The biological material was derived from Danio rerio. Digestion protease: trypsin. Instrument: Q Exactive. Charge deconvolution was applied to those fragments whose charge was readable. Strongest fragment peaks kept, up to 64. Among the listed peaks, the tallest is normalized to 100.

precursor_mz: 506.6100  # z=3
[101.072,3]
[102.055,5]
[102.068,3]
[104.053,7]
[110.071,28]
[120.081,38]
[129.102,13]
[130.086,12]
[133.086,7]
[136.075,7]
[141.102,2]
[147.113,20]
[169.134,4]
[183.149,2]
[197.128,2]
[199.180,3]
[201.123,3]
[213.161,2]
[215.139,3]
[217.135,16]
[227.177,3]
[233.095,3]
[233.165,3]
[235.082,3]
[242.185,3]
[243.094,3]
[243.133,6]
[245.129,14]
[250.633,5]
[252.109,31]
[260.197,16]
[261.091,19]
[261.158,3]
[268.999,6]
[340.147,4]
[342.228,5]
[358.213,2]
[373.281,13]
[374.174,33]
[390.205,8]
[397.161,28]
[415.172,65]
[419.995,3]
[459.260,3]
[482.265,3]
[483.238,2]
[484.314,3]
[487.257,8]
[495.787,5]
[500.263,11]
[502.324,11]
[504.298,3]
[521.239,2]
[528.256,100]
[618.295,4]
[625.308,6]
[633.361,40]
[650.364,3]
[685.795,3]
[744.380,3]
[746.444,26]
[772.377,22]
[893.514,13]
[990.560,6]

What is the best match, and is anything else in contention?
HNYLPFIMELLK - 99%

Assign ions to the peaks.
y1	147.113
y2	260.197
y3	373.281
y4	502.324
y5	633.361
y6	746.444
y7	893.514
y8	990.560
y8²⁺	495.787
b2	252.109
b3	415.172
b4	528.256
b5	625.308
b6	772.377
y1-H2O	129.102
y1-NH3	130.086
y2-H2O	242.185
y4-H2O	484.314
b2-NH3	235.082
b3-H2O	397.161
a4	500.263
a6	744.380
LL-CO internal	199.180
EL-CO internal	215.139
PF-CO internal	217.135
LL internal	227.177
ME-CO internal	233.095
FI-CO internal	233.165
EL internal	243.133
PF internal	245.129
ME internal	261.091
FI internal	261.158
LPF internal	358.213
IME internal	374.174
IMEL internal	487.257
FIME internal	521.239
PFIME internal	618.295
E immonium	102.055
M immonium	104.053
H immonium	110.071
F immonium	120.081
Y immonium	136.075

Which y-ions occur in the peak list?
y1, y2, y3, y4, y5, y6, y7 and y8.

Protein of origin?
Ubiquitin carboxyl-terminal hydrolase (uchl5, Q6NWL6), residues 290 to 301.

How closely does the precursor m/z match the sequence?
Calculated m/z: 506.6110; error: -2.0 ppm.